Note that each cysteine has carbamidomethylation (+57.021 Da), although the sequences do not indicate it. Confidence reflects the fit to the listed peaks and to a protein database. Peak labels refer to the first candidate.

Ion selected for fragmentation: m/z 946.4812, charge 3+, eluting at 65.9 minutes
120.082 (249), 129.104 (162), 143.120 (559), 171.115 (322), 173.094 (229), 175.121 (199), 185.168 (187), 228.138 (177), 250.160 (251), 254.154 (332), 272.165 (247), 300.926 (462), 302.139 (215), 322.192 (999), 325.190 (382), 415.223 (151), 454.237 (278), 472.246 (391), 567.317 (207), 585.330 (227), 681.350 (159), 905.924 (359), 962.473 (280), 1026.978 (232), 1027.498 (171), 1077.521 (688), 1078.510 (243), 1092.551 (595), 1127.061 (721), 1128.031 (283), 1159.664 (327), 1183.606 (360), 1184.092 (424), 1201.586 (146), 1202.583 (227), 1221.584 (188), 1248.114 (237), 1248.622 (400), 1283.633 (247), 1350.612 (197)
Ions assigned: 175.121 [y1 +R], 322.192 [y2 +F], 681.350 [y5 +MLD], 1092.551 [y8 +PQW], 1221.584 [y9 +E], 1350.612 [y10 +E], 905.924 [y14(2+)], 962.473 [y15(2+) +I], 1026.978 [y16(2+) +E], 1077.521 [y17(2+) +T], 1127.061 [y18(2+) +V], 1183.606 [y19(2+) +I], 1248.114 [y20(2+) +E], 1283.633 [y21(2+) +A], 171.115 [b2 +GL], 272.165 [b3 +T], 472.246 [b5 +AE], 585.330 [b6 +I], 254.154 [b3-H2O], 325.190 [b4-H2O], 454.237 [b5-H2O], 567.317 [b6-H2O], 143.120 [a2], 173.094 [int(TA)], 302.139 [int(TAE)], 415.223 [int(LTAE)], 120.082 [imm(F)], 1248.622 [y20(2+) 13C]
Candidates, best first:
1. GLTAEIVTEISNMKEEPQWMLDFR: confident, 99%
Mods: none
Theoretical neutral mass: 2836.3776 Da
Mass error: +15.6 ppm
Share of listed intensity explained: 76%
Cleavages seen: 15 of 23
Protein match: Fe-S cluster assembly protein SufB (sufB, A0A1D2KL64)
Position in protein: 28-51
Protein's organism: Brochothrix thermosphacta
Residues whose order the peaks leave open: G1-L2, S11-K14, P17-W19, M20-D22

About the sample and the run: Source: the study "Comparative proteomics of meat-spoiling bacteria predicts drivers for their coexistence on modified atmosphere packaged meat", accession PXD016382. Recorded for this sample: material: bacterial cells; medium: meat simulation medium; time: exponential growth phase. enzyme=trypsin. MS2 spectra: HCD, acquired on Q Exactive HF-X.